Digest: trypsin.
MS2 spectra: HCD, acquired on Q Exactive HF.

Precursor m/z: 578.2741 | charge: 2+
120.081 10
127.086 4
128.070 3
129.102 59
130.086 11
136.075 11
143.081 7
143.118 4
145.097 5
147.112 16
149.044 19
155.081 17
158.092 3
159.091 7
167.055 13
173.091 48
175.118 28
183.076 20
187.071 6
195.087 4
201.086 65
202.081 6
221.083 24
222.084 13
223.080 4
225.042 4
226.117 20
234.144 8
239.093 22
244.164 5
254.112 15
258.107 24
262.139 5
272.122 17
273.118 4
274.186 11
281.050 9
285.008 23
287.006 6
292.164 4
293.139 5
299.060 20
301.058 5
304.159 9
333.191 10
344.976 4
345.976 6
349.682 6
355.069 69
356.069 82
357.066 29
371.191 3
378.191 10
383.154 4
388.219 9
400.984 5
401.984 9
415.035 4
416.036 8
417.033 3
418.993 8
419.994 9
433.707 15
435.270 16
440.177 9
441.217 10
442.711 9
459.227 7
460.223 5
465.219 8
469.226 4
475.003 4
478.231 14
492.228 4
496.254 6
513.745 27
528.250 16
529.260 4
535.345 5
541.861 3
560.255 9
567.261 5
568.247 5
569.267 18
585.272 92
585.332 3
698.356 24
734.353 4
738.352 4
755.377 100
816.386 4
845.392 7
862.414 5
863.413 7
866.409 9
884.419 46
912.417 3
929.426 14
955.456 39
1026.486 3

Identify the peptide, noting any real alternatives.
EAAEGLGSHER (0.99)

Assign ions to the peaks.
- int AA, 143.081
- y1-NH3, 158.092
- a2, 173.091
- y1, 175.118
- b2-H2O, 183.076
- int EG, 187.071
- b2, 201.086
- b3-H2O, 254.112
- int AEG, 258.107
- b3, 272.122
- y5 2+, 293.139
- y2, 304.159
- y6 2+, 349.682
- int AEGL, 371.191
- y7 2+, 378.191
- b4-H2O, 383.154
- y8-H2O 2+, 433.707
- b5-H2O, 440.177
- y3, 441.217
- y8 2+, 442.711
- y9-H2O 2+, 469.226
- y9 2+, 478.231
- y10 2+, 513.745
- y4, 528.250
- y5-H2O, 567.261
- y5-NH3, 568.247
- precursor-H2O 2+, 569.267
- y5, 585.272
- y6, 698.356
- y7-NH3, 738.352
- y7, 755.377
- y8-H2O, 866.409
- y8, 884.419
- y9, 955.456
- y10, 1026.486

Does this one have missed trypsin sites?
None present.